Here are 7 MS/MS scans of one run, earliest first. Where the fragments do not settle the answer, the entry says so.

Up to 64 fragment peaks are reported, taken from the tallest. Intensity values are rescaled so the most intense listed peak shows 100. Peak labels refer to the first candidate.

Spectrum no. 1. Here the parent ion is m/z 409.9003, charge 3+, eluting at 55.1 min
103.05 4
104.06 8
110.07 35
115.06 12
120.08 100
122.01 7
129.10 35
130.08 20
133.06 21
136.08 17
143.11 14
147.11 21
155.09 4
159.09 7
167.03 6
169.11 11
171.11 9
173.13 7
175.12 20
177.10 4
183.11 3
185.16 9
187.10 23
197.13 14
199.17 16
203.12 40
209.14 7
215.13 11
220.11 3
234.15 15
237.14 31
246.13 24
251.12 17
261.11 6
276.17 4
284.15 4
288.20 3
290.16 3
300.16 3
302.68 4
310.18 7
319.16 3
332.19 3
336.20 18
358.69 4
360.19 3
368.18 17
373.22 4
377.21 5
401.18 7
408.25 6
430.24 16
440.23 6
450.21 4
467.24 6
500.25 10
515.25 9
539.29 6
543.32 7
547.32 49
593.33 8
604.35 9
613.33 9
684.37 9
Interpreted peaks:
m/z 175.12: y1
m/z 276.17: y2
m/z 373.22: y3
m/z 401.18: b3
m/z 430.24: y4
m/z 500.25: b4
m/z 543.32: y5
m/z 613.33: b5
m/z 684.37: b6
Peptide: RDEVLAIGPTR as its M+1 isotope [90%]
Mods: none
Taxon: Gallus gallus

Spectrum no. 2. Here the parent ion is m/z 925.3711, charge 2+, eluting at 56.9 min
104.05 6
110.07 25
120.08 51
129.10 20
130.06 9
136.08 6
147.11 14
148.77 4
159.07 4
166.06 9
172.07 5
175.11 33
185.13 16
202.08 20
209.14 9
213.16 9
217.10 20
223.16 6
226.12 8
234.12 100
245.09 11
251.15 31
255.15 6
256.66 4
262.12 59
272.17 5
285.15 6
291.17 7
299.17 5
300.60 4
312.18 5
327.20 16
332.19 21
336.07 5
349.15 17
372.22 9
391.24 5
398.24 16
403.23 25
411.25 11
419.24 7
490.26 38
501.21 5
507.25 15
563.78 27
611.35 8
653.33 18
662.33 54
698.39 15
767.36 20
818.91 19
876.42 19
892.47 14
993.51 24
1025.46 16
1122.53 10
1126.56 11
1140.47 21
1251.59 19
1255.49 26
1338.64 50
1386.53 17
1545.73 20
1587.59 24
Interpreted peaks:
m/z 104.05: immonium M
m/z 120.08: immonium F
m/z 129.10: y1-H2O
m/z 136.08: immonium Y
m/z 147.11: y1
m/z 159.07: int(SA)
m/z 202.08: int(SN)
m/z 234.12: a2
m/z 245.09: b2-NH3
m/z 262.12: b2
m/z 332.19: y3
m/z 349.15: b3
m/z 403.23: y4
m/z 490.26: y5
m/z 653.33: y6
m/z 767.36: y7
m/z 1025.46: y9
m/z 1140.47: y10
m/z 1255.49: y11
m/z 1386.53: y12
Peptide: NFSNMDDEENYSAANK as its M+1 isotope [98%]
Mods: none
Taxon: Gallus gallus

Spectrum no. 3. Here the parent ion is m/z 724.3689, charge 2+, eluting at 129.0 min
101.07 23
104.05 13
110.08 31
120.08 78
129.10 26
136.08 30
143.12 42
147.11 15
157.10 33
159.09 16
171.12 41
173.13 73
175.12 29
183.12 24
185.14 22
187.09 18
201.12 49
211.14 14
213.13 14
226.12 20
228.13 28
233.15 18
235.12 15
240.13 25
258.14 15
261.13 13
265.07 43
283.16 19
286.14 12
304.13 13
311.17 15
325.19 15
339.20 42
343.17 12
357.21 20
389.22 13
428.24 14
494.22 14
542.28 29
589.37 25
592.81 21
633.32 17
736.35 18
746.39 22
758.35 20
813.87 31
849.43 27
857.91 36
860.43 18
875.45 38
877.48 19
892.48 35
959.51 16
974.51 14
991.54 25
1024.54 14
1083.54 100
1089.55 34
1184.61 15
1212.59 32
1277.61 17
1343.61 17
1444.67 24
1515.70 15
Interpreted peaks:
m/z 120.08: immonium F
m/z 136.08: immonium Y
m/z 175.12: y1
m/z 877.48: y7
m/z 1024.54: y8
Peptide: SDFAFYLSPEIR as its M+3 isotope [25%]; another sequence or form [75%]

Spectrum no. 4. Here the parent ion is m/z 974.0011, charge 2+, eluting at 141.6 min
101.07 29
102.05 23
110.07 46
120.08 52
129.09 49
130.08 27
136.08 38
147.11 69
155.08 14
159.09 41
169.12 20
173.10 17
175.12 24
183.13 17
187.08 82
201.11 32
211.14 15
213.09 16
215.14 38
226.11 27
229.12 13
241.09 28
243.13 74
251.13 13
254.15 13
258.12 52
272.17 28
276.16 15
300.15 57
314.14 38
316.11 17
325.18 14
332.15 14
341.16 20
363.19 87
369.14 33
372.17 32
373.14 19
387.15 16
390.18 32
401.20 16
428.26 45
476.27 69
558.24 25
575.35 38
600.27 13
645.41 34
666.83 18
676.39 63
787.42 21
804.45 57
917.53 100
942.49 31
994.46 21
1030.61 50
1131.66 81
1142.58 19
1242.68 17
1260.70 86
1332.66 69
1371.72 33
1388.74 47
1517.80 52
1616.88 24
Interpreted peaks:
m/z 101.07: immonium Q
m/z 102.05: immonium E
m/z 147.11: y1
m/z 215.14: int(TL)
m/z 276.16: y2
m/z 300.15: b3
m/z 363.19: y3
m/z 369.14: int(EEQ-H2O)
m/z 387.15: int(EEQ)
m/z 476.27: y4
m/z 558.24: b5
m/z 575.35: y5
m/z 676.39: y6
m/z 787.42: y7-NH3
m/z 804.45: y7
m/z 917.53: y8
m/z 1030.61: y9
m/z 1131.66: y10
m/z 1242.68: y11-H2O
m/z 1260.70: y11
m/z 1517.80: y13
Peptide: GEIEEQETLLQTVLSEK as its M+1 isotope [99%]
Mods: none
Taxon: Gallus gallus

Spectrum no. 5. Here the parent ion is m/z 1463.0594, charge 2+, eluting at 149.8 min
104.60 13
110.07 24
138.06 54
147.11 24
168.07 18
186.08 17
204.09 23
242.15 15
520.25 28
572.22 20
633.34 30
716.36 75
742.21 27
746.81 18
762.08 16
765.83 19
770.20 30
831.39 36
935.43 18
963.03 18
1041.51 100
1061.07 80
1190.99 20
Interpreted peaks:
m/z 110.07: immonium H
m/z 147.11: y1
m/z 520.25: int(PLDGH)
m/z 633.34: int(PLDGHI)
m/z 716.36: y6
m/z 742.21: a7
m/z 770.20: b7
m/z 831.39: y7
Peptide: C[+45.9877]EDC[+45.9877]GGLLSEGDNQGC[+45.9877]YPLDGHILC[+45.9877]K as its M+2 isotope [60%]; another sequence or form [40%]

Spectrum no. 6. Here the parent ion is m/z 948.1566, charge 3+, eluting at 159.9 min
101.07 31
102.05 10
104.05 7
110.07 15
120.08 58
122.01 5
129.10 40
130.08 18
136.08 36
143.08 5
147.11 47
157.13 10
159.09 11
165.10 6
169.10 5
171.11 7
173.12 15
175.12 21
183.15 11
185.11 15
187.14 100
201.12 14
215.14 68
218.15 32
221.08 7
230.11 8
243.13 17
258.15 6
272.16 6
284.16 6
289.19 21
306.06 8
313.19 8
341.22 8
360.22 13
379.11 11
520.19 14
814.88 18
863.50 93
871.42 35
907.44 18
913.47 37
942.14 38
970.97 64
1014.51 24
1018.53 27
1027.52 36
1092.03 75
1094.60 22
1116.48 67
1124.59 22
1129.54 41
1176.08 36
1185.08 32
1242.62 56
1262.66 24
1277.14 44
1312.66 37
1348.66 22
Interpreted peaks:
m/z 101.07: immonium Q
m/z 129.10: y1-H2O
m/z 143.08: int(AA)
m/z 147.11: y1
m/z 201.12: y2-NH3
m/z 218.15: y2
m/z 272.16: y3-NH3
m/z 289.19: y3
m/z 313.19: int(QIA)
m/z 360.22: y4
m/z 814.88: b13²⁺
m/z 863.50: y16²⁺
m/z 871.42: b14²⁺
m/z 942.14: precursor-NH3³⁺
m/z 970.97: b16²⁺
m/z 1027.52: b17²⁺
m/z 1092.03: b18²⁺
m/z 1116.48: b9
m/z 1176.08: b20-H2O²⁺
m/z 1185.08: b20²⁺
m/z 1277.14: b22²⁺
m/z 1312.66: b23²⁺
Peptide: RSQEEELEDLRDQIAQLEVSLAAAK as its M+1 isotope [90%]
Mods: none
Taxon: Gallus gallus

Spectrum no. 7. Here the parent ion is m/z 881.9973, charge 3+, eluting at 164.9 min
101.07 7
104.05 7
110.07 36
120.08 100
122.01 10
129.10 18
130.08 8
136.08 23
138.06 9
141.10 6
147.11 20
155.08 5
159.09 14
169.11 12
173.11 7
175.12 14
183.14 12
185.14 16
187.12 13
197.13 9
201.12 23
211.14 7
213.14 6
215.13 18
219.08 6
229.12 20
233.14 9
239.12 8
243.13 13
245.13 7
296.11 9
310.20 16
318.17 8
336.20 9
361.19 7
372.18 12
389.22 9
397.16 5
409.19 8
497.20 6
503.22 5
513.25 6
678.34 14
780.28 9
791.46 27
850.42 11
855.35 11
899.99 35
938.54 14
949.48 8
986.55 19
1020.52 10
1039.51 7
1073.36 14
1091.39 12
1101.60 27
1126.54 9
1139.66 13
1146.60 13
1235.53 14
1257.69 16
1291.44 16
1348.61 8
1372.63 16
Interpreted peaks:
m/z 104.05: immonium M
m/z 110.07: immonium H
m/z 120.08: immonium F
m/z 147.11: y1
m/z 239.12: b2
m/z 296.11: y2
m/z 397.16: y3
m/z 780.28: y6
m/z 855.35: b8
m/z 1073.36: b10-H2O
m/z 1091.39: b10
m/z 1291.44: y10
Peptide: HTDESLGDC[+45.9877]SFLNTC[+45.9877]FHMDTC[+45.9877]K as its M+2 isotope [90%]
Mods: methylthio (MMTS) blocking on C9, methylthio (MMTS) blocking on C15 and methylthio (MMTS) blocking on C21
Taxon: Gallus gallus

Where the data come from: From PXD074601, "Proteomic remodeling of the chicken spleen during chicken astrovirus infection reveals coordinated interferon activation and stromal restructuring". Source species: Gallus gallus. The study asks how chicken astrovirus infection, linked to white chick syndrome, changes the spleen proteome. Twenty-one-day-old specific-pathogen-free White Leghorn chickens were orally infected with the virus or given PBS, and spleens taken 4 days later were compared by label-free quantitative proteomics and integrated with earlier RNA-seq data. Sample details: strain: specific-pathogen-free White Leghorn; material: spleen; time: 4 days post-infection. Cleaved with trypsin. The instrument in this experiment was Q Exactive.